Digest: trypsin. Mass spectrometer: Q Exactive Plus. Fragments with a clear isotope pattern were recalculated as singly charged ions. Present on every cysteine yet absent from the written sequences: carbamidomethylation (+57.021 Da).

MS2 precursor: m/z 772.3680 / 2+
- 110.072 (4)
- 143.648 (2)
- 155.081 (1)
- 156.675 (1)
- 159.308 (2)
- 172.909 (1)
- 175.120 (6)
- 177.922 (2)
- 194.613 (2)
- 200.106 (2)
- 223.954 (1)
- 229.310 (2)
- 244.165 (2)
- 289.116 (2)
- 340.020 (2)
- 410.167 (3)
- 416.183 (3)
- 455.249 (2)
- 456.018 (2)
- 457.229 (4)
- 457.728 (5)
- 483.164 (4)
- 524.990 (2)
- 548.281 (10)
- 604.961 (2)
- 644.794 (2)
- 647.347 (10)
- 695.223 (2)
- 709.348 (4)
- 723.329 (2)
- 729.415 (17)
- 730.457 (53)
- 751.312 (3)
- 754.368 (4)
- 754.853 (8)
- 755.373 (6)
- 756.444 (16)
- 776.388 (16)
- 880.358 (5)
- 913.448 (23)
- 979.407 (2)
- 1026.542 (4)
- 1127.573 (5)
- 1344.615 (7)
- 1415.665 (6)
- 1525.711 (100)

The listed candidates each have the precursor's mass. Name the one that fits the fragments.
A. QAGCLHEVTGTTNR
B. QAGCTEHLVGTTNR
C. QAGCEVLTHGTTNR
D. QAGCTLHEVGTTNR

Result: D, QAGCTLHEVGTTNR. The matched b and y ions number 6 for A, 8 for B, 6 for C and 11 for D.

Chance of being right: 99%
Identified fragments:
* 175.120 = y1
* 548.281 = y5
* 647.347 = y6
* 776.388 = y7
* 913.448 = y8
* 457.229 = y8^2+
* 1026.542 = y9
* 1127.573 = y10
* 1344.615 = y12
* 1415.665 = y13
* 200.106 = b2
* 751.312 = b7-NH3
* 880.358 = b8-NH3
* 110.072 = immonium H